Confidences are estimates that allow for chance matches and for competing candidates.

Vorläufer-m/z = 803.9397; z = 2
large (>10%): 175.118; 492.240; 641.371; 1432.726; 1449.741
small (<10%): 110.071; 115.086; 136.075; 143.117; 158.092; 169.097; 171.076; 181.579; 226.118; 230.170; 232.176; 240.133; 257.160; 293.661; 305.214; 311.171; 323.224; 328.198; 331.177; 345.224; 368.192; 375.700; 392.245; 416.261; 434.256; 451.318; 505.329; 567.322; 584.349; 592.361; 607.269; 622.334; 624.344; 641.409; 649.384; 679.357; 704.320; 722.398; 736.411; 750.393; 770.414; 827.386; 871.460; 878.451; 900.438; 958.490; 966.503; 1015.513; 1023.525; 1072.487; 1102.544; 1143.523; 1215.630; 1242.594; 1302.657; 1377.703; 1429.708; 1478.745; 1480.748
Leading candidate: [TMTpro]-SLSGSTEGPAAAVR, confident, 99%
Modifications: a TMTpro tag on the N-terminus; Molecular formula: C61[13C]7H116N18[15N]2O24; Calculated mass: 1605.8647 Da; Mass error: +0.1 ppm; Intensity explained: 36%; Backbone bonds with an ion: 11 of 13; Organism: Mus musculus; Precursor neutral mass: 1605.865 Da
Annotation: 158.092: y1-NH3; 175.118: y1; 226.118: int. GPA; 240.133: int. PAA; 257.160: y2-NH3; 305.214: intact tag; 311.171: int. PAAA; 328.198: y3-NH3; 345.224: y3; 392.245: b1; 416.261: y4; 505.329: b2; 567.322: y6-NH3; 584.349: y6; 592.361: b3; 624.344: y7-NH3; 641.371: y7; 649.384: b4; 736.411: b5; 770.414: y8; 871.460: y9; 958.490: y10; 966.503: b7; 1015.513: y11; 1023.525: b8; 1102.544: y12; 1215.630: y13

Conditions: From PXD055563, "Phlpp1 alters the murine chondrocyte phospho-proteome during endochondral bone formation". The analysed material came from Mus musculus. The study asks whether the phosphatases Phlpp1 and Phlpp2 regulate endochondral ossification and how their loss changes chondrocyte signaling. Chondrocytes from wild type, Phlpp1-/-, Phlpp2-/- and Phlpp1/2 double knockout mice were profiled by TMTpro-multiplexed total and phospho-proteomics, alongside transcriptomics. Sample details: material: chondrocytes; extract: total protein (unenriched); fraction: 10. The proteins had been digested by trypsin. The measurements were made on Orbitrap Fusion Lumos.